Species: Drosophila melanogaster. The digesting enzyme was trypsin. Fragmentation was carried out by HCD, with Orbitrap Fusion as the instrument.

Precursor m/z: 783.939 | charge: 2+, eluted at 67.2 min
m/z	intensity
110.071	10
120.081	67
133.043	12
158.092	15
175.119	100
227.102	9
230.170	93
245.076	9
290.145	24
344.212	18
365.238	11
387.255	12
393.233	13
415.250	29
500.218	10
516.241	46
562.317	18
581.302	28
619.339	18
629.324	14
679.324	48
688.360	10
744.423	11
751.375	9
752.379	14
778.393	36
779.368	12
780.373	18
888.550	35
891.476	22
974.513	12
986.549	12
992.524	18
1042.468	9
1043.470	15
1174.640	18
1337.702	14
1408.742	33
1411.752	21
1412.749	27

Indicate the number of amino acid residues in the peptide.
It contains 12 residues.

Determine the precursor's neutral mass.
Computed: 1565.863 Da. Method: (m/z − 1.00728) × 2.

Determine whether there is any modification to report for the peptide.
Yes (a TMT 6/10/11-plex tag on the N-terminus).

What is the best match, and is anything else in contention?
  (tmt)-YNGDVLTLTSVR, 99%

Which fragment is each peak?
175.119 y_1; 230.170 tag ion; 679.324 b_4; 778.393 b_5; 888.550 y_8; 891.476 b_6; 1174.640 y_11; 992.524 b_7; 158.092 y_1-NH3; 393.233 b_1; 974.513 b_7-H2O; 986.549 y_9-NH3; 365.238 a_1